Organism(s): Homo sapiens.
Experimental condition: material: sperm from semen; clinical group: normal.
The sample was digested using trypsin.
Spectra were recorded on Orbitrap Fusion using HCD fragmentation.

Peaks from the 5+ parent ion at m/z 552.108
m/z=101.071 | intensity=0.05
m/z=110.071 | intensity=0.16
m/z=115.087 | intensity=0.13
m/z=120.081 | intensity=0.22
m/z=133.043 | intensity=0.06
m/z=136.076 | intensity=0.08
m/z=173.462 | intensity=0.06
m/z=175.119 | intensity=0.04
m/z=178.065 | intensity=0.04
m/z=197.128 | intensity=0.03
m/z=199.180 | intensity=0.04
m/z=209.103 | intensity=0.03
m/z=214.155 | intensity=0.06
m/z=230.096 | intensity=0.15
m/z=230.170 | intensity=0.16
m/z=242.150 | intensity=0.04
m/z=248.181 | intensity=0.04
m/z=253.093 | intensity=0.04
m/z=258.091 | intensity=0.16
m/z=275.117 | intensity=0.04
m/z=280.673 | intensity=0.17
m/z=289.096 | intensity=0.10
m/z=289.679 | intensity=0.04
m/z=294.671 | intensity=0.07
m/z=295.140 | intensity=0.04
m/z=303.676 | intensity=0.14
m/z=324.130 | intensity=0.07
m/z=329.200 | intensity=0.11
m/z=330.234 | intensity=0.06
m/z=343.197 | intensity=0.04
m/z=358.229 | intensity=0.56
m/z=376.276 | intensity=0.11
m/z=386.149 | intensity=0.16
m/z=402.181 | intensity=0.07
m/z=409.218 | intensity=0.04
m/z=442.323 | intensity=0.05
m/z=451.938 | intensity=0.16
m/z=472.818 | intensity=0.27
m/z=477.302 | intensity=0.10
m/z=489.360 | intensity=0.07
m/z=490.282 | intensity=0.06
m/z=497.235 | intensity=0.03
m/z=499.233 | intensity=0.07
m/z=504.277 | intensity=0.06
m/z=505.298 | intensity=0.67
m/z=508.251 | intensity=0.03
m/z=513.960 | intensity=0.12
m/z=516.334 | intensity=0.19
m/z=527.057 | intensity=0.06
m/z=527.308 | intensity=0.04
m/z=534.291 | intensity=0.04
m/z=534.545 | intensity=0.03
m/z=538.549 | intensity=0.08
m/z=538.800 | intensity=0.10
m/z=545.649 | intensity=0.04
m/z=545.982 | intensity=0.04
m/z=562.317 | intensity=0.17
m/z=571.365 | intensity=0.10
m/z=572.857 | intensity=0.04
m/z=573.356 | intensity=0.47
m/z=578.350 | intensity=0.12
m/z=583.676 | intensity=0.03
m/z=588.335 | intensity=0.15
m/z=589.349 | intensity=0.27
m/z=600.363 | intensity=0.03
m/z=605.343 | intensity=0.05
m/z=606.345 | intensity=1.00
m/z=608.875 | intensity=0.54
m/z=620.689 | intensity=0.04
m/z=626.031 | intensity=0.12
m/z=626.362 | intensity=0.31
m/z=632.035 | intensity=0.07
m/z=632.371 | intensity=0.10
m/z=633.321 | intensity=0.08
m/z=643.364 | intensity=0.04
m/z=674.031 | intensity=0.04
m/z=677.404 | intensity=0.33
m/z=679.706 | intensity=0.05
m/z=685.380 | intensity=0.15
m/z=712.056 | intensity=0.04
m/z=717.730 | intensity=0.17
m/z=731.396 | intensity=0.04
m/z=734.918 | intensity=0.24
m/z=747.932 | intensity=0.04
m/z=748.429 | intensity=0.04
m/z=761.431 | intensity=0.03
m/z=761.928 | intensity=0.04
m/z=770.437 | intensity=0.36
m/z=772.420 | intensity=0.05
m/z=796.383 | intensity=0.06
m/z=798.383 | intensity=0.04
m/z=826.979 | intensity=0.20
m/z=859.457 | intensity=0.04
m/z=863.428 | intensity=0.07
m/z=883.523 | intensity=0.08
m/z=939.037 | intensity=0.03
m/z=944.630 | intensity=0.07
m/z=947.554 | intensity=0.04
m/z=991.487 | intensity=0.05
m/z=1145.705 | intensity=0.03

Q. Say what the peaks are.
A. 101.071 = imm Q; 110.071 = imm H; 120.081 = imm F; 133.043 = imm C(cam); 209.103 = HA internal; 214.155 = QL-CO internal; 230.096 = PC(+57.02)-CO internal; 230.170 = tag ion; 242.150 = QL internal; 253.093 = DH internal; 258.091 = PC(+57.02) internal; 289.096 = C(+57.02)Q internal; 324.130 = ADH internal; 330.234 = a1; 358.229 = b1; 376.276 = y1; 386.149 = PC(+57.02)Q internal; 402.181 = C(+57.02)QL internal; 451.938 = y8^3; 472.818 = y4^2; 477.302 = a2; 490.282 = y9^3; 499.233 = PC(+57.02)QL internal; 505.298 = b2; 513.960 = y10^3; 516.334 = y5^2; 573.356 = y6^2; 578.350 = a3; 588.335 = b3-H2O; 589.349 = y12^3; 600.363 = y7-NH3^2; 606.345 = b3; 608.875 = y7^2; 632.035 = y13^3; 632.371 = y13^3 M+1; 677.404 = y8^2; 685.380 = y14^3; 717.730 = y15^3; 734.918 = y9^2; 761.431 = y10-H2O^2; 761.928 = y10-NH3^2; 770.437 = y10^2; 826.979 = y11^2; 863.428 = b5; 883.523 = y12^2; 939.037 = y13-NH3^2; 944.630 = y4; 947.554 = y13^2; 991.487 = b6; 1145.705 = y6

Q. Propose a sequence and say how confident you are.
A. (+229.16)-QFTPC(+57.02)QLLADHANSPNK(+229.16)K(+229.16) (0.99)

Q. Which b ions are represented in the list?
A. b1, b2, b3, b5 and b6.

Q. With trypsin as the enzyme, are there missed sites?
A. missed=1; after K17.

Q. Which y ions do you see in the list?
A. y1, y4, y5, y6, y7, y8, y9, y10, y11, y12, y13, y14 and y15.